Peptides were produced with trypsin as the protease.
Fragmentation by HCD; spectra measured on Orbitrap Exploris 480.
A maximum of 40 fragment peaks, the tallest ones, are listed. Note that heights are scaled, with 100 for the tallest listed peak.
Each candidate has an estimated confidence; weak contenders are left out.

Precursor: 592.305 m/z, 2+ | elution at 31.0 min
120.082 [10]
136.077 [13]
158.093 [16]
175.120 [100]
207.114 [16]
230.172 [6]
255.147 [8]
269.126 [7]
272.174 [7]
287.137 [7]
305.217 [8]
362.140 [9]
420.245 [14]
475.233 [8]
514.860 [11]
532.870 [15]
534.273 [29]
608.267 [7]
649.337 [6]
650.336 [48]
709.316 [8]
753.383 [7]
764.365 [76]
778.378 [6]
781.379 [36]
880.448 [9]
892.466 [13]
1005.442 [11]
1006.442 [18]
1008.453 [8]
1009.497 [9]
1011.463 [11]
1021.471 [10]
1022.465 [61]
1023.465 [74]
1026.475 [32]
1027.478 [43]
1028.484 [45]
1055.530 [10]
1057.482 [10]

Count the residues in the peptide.
7 residues long.

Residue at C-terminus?
R = arginine.

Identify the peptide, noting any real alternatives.
[+304.2071]-DTEMVER
Certainty: 95%

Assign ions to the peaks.
158.093 [y1-NH3] | 175.120 [y1] | 287.137 [y2-NH3] | 305.217 [cleaved tag] | 362.140 [TEM internal] | 420.245 [b1] | 534.273 [y4] | 650.336 [b3] | 753.383 [a4] | 764.365 [y6] | 781.379 [b4] | 880.448 [b5] | 1009.497 [b6]

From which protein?
Dedicator of cytokinesis protein 7 (Dock7, Q8R1A4), residues 1062 to 1068.

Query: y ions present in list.
y1, y4 and y6.

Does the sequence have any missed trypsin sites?
There are none.

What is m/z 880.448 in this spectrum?
That peak, m/z 880.448, is b5: the first 5 residues (DTEMV), charge 1+.